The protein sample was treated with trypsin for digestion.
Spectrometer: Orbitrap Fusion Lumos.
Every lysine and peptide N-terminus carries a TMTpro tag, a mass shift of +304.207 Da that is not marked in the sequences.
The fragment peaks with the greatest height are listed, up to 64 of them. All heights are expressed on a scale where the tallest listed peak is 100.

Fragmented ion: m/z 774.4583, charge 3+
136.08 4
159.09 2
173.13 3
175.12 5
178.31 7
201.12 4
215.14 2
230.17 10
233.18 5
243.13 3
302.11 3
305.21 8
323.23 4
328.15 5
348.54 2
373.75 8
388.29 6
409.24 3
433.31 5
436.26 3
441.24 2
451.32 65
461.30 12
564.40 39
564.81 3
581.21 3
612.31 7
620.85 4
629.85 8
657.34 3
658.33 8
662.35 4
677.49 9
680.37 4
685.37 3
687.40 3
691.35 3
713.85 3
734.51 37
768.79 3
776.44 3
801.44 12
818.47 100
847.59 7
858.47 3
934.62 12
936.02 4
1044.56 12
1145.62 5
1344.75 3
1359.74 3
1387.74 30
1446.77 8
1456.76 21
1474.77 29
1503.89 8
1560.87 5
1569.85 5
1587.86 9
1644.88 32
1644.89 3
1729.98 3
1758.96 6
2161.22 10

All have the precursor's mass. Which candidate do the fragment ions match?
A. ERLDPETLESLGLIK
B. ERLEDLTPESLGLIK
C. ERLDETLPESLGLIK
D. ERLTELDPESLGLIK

A, sequence ERLDPETLESLGLIK. For the b and y ions, the match counts are 16 for A, 12 for B, 14 for C and 12 for D.

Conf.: confident, 99%
Assigned peaks: 173.13 internal SL-CO | 201.12 internal SL | 215.14 internal TL | 243.13 internal LE | 305.21 tag ion | 328.15 internal PET | 433.31 y1-H2O | 441.24 internal PETL | 451.32 y1 | 564.40 y2 | 620.85 b8-H2O++ | 629.85 b8++ | 677.49 y3 | 685.37 b9-H2O++ | 734.51 y4 | 801.44 b4-NH3 | 818.47 b4 | 847.59 y5 | 934.62 y6 | 936.02 b14++ | 1044.56 b6 | 1145.62 b7 | 1359.74 a9 | 1387.74 b9 | 1446.77 a10 | 1456.76 b10-H2O | 1474.77 b10 | 1503.89 y11 | 1569.85 b11-H2O | 1587.86 b11 | 1644.88 b12